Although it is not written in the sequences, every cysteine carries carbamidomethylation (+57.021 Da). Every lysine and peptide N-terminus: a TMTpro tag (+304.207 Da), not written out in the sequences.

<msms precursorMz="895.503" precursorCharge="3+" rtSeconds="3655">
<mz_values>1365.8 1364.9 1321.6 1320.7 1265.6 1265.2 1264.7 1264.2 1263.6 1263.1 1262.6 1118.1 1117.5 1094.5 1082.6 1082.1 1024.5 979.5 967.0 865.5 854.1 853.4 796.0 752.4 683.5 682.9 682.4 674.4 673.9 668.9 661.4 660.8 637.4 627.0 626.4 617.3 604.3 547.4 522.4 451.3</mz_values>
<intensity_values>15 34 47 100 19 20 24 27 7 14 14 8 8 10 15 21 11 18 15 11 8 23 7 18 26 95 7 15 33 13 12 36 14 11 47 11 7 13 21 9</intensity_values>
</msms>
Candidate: KQVEGTIPEDNLDDAK
Probability correct: 99%
Chemical formula: C98[13C]21H197N23[15N]6O39
Theoretical neutral mass: 2683.4850 Da
Intensity explained: 67%
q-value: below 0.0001
Organism: Streptomyces formicae
Order not shown by the fragments: K1-E4, G5-T6, P8-E9
Fragment matches: [(451.3, "y1"), (522.4, "y2"), (547.4, "b4++"), (604.3, "y8-NH3++"), (626.4, "b6++"), (637.4, "y3"), (660.8, "y9++"), (682.9, "b7++"), (752.4, "y4"), (796.0, "b9++"), (853.4, "b10++"), (865.5, "y5"), (967.0, "b12++"), (979.5, "y6"), (1024.5, "b13++"), (1082.1, "b14++"), (1094.5, "y7"), (1117.5, "b15++"), (1320.7, "y9"), (1321.6, "y9 isotope"), (1364.9, "b7"), (1365.8, "b7 isotope")]

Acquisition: Species: Streptomyces formicae. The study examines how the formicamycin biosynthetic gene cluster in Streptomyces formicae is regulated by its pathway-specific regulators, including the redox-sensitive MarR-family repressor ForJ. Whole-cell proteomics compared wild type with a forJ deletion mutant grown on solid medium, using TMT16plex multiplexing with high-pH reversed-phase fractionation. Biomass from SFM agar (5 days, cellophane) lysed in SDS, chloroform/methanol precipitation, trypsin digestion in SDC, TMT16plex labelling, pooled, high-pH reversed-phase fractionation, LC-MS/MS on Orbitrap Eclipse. The sample: material: whole-cell biomass; medium: SFM agar; time: 5 days growth. Peptides were produced with trypsin as the protease. Note that the data were acquired on Orbitrap Eclipse with CID fragmentation. Fragments were measured at unit resolution, so match them within 0.5 m/z.